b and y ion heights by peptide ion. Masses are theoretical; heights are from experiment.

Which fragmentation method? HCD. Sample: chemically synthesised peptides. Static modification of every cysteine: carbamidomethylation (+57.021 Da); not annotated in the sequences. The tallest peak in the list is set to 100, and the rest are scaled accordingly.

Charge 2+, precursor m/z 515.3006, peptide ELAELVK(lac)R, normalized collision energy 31
175.119 36 y1
243.134 42 b2
294.197 9 y4++
314.171 14 b3
358.719 1 y5++
375.235 37 y2
394.237 5 y6++
443.214 6 b4
450.779 1 y7++
474.303 79 y3
556.298 2 b5
587.388 81 y4
716.430 59 y5
787.467 100 y6
900.551 2 y7

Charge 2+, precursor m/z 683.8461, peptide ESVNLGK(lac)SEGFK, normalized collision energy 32
147.113 22 y1
217.082 29 b2
294.181 4 y2
316.150 7 b3
351.203 18 y3
412.711 1 y7++
430.193 11 b4
469.253 1 y8++
480.245 9 y4
526.275 12 y9++
543.277 5 b5
567.277 41 y5
575.809 1 y10++
767.393 16 y6
800.415 1 b7
824.415 100 y7
937.499 30 y8
1016.490 4 b9
1051.542 27 y9
1150.610 9 y10
1237.642 1 y11

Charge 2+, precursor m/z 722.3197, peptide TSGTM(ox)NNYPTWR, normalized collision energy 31
175.119 19 y1
189.087 6 b2
246.108 2 b3
347.156 1 b4
361.198 4 y2
462.246 2 y3
494.192 1 b5
559.299 48 y4
608.234 1 b6
671.796 2 y11++
722.362 100 y5
836.405 7 y6
950.448 14 y7
1097.483 3 y8
1198.531 1 y9
1255.552 3 y10